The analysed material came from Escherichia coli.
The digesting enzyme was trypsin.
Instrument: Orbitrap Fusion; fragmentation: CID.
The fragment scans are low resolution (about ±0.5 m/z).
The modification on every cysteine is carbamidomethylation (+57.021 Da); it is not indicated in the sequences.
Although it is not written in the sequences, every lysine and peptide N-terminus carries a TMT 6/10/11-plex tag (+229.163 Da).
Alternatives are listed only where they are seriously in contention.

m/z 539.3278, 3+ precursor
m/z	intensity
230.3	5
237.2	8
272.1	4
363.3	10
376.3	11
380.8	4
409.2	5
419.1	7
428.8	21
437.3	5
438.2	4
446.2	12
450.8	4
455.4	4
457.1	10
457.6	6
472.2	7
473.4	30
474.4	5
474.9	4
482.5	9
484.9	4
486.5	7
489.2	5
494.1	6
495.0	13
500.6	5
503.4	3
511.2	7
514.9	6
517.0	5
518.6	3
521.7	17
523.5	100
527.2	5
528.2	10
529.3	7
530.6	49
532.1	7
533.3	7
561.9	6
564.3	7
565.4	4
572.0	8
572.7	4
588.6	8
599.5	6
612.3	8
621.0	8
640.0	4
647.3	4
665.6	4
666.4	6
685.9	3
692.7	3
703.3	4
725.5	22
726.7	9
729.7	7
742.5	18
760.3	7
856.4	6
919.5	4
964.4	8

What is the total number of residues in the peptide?
Peptide length = 11 residues.

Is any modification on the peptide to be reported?
No reportable modification.

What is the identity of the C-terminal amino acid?
Lysine, i.e. K.

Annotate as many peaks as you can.
* 473.4 = y2
* 725.5 = b5
* 428.8 = b6 2+
* 742.5 = y5-H2O
* 446.2 = y6 2+
* 376.3 = y1
* 363.3 = b5 2+
* 726.7 = b5 13C
* 588.6 = y3
* 237.2 = y2 2+
* 760.3 = y5
* 474.4 = y2 13C
* 380.8 = y5 2+
* 703.3 = y4
* 455.4 = y2-H2O

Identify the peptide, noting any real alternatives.
  AVIVIMGDDPK, secure

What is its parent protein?
Inner membrane lipoprotein DcrB (dcrB, P0AEE1), residues 83 to 93.

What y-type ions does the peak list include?
y1, y2, y3, y4, y5 and y6.

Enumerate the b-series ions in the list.
b5 and b6.